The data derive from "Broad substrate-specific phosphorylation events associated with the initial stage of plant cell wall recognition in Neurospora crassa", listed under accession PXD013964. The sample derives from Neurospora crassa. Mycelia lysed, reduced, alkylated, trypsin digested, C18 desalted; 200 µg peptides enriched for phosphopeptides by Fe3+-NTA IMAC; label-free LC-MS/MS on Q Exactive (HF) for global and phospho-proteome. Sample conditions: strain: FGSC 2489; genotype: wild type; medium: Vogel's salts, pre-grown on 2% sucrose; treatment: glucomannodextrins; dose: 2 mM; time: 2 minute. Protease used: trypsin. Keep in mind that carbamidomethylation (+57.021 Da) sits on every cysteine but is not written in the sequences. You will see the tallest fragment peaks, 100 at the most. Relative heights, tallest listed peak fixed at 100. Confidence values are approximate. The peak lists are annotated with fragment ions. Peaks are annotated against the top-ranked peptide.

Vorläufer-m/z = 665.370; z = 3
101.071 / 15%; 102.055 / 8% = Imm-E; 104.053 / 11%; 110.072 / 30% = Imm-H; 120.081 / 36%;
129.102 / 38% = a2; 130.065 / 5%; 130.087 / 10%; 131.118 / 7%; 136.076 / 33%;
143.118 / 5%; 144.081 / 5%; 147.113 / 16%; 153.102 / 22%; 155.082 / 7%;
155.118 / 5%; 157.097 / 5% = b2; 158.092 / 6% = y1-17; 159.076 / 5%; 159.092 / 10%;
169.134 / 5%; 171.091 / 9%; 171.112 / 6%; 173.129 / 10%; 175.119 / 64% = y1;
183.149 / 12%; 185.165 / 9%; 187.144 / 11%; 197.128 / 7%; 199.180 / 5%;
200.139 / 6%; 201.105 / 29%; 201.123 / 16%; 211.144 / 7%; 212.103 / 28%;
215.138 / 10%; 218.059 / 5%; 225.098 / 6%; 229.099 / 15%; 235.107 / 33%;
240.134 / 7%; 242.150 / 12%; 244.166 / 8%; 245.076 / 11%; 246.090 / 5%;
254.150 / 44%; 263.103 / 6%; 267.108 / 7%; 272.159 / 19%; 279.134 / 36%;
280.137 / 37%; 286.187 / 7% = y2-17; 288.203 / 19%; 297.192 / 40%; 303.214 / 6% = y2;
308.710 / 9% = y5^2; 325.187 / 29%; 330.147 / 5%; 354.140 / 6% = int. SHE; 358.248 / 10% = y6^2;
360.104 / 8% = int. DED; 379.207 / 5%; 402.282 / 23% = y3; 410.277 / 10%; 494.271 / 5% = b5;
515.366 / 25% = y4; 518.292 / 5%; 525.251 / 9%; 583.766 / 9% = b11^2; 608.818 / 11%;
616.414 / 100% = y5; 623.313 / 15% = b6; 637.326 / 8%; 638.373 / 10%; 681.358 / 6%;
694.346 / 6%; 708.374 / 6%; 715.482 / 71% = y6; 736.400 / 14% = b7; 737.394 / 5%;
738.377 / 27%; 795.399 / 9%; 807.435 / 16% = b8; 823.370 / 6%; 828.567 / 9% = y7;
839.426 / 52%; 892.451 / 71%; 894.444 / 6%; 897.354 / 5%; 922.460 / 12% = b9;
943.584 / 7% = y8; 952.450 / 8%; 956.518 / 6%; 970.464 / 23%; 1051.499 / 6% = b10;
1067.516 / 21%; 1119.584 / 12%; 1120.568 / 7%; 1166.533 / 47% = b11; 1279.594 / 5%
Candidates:
* VGLSHELADEDIVTIVKR - 99%
Intensity explained: 35%; Backbone bonds with an ion: 14 of 17; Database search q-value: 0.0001; Protein match: Developmentally regulated GTP-binding protein 1 (NCU00389, Q7RYS1); Position in protein: 351-368; Protein's organism: Neurospora crassa